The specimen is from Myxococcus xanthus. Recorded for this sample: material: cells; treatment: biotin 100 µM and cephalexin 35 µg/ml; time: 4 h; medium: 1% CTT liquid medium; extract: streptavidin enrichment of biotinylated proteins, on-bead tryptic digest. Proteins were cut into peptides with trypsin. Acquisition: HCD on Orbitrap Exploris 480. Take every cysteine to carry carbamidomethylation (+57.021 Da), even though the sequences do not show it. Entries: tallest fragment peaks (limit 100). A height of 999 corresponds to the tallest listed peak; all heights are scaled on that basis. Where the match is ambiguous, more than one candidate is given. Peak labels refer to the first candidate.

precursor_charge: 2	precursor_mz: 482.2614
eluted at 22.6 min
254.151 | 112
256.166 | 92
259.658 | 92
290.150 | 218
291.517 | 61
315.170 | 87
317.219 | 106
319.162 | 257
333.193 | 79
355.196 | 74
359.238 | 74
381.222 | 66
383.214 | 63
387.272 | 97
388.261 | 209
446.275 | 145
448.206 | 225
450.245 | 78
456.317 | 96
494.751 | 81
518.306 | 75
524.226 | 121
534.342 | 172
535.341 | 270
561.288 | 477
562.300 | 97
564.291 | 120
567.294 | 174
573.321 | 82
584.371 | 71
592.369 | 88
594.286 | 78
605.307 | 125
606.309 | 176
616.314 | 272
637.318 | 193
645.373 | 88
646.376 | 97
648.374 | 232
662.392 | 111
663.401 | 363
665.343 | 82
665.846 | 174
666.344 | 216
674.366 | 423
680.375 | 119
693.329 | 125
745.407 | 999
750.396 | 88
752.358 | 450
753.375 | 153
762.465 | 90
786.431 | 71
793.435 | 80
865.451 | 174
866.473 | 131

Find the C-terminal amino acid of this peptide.
Lysine (K)

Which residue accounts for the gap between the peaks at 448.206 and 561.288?
With a residue mass of 113.084, leucine or isoleucine (L/I) matches the gap of 113.082.

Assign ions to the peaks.
745.41 y7; 561.29 y5; 674.37 y6; 319.16 y3; 448.21 y4; 290.15 b3

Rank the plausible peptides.
1. AFALLEDGK (confidence 99%)

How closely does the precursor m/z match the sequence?
The mass error is +1.0 ppm, as the calculated m/z is 482.2609.

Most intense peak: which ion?
That's y7 at m/z 745.407, in other words the last 7 residues (ALLEDGK), charge 1+.

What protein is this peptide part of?
Serine/threonine-protein kinase pkn2 (pkn2, P54736), residues 633 to 641 (other genes whose proteins hold it: 2).

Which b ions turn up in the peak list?
b3.